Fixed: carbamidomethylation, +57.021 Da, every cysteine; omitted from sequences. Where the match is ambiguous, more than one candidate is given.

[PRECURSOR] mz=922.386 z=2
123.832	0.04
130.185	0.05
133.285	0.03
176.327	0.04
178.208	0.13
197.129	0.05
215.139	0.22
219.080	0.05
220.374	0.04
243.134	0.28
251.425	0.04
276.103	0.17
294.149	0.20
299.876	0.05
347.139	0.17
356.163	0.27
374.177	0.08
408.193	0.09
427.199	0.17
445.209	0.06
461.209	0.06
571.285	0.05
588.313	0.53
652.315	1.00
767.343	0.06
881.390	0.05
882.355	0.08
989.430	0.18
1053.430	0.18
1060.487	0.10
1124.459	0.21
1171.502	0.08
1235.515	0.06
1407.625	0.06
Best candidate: ELMAM(+15.99)QAGNDDPFNM(+15.99)K 99%
Calculated monoisotopic mass: 1842.7587 Da | Matched intensity: 82% | Cleavages seen: 10 of 15 | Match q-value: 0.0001 | Observed mass: 1842.757 Da
Marked peaks:
215.139: a2
219.080: internal AM(+15.99)
243.134: b2
276.103: internal M(+15.99)Q
294.149: y2
347.139: internal AM(+15.99)Q
356.163: b3-H2O
374.177: b3
408.193: y3
427.199: b4-H2O
445.209: b4
588.313: y5-CH4SO
652.315: y5
767.343: y6
882.355: y7
989.430: y9-CH4SO
1053.430: y9
1124.459: y10
1235.515: y11-NH3

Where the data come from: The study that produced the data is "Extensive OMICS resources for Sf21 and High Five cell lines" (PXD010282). Species in the dataset: Spodoptera frugiperda and Trichoplusia ni. Sample details: strain: High Five; material: cells; extract: tryptic peptides, high pH reversed-phase prefractionated; method: MaxQuant Andromeda peak list, HCD FTMS. Protein digestion was performed with trypsin. The software merged each recognised isotope cluster into one peak at charge 1.